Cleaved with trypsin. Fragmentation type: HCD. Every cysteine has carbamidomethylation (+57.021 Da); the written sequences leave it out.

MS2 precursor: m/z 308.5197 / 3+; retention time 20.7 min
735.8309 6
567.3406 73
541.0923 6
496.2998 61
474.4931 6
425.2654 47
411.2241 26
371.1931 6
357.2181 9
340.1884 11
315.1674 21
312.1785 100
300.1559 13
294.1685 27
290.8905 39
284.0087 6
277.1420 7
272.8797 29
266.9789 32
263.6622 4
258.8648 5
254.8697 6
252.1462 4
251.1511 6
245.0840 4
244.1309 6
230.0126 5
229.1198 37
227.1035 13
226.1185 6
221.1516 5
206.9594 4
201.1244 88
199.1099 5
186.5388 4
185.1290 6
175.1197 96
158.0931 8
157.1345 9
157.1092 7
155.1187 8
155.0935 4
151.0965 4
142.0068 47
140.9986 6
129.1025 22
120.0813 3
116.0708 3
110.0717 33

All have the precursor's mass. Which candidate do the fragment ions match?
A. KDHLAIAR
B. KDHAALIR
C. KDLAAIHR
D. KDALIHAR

Answer: C
The number of matched b and y ions is 2 for A, 2 for B, 7 for C and 4 for D.

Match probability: 0.99
Explained peaks:
175.12 → y1
312.18 → y2
425.27 → y3
496.30 → y4
567.34 → y5
244.13 → b2
357.22 → b3
157.11 → y1-H2O
158.09 → y1-NH3
294.17 → y2-H2O
226.12 → b2-H2O
227.10 → b2-NH3
340.19 → b3-NH3
411.22 → b4-NH3
157.13 → int(LA-CO)
185.13 → int(LA)
201.12 → int(DL-CO)
229.12 → int(DL)
251.15 → int(IH)
300.16 → int(DLA)
371.19 → int(DLAA)
110.07 → immonium H